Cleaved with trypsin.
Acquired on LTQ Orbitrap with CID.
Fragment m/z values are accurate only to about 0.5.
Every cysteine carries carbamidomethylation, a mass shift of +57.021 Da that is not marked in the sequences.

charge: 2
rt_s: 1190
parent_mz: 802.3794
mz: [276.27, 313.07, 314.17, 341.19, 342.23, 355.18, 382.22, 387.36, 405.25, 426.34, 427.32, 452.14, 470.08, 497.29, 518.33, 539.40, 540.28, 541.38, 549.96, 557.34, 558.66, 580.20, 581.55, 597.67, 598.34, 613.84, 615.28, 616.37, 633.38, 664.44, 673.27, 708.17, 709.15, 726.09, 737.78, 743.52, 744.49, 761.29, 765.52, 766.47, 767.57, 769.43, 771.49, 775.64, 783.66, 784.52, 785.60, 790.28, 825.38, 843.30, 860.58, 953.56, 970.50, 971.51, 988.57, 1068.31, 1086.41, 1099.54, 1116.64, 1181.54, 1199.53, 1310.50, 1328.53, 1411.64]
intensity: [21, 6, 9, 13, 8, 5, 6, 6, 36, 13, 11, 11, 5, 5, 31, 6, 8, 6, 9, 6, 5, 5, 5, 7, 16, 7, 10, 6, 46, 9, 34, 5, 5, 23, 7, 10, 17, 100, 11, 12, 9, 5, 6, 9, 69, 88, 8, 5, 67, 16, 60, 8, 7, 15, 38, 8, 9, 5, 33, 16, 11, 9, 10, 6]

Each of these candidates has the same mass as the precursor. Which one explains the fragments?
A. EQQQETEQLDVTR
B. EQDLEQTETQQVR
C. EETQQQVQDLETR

Option C. Matches among the b and y ions: 5 for A, 4 for B and 18 for C.

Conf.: confident
Assignments: 761.29: y6; 825.38: b7-H2O; 860.58: y7; 633.38: y5; 988.57: y8; 405.25: y3; 673.27: y11^2+; 1116.64: y9; 518.33: y4; 276.27: y2; 744.49: b6 or y6-NH3; 598.34: b5-H2O; 843.30: b7; 1181.54: b10-H2O; 971.51: b8; 1199.53: b10; 743.52: y6-H2O; 1328.53: b11; 615.28: y5-H2O; 664.44: y11-H2O^2+; 1086.41: b9; 549.96: y9-H2O^2+; 953.56: b8-H2O; 970.50: y8-H2O; 613.84: y10-H2O^2+; 1411.64: b12-H2O; 387.36: y3-H2O; 1099.54: y9-NH3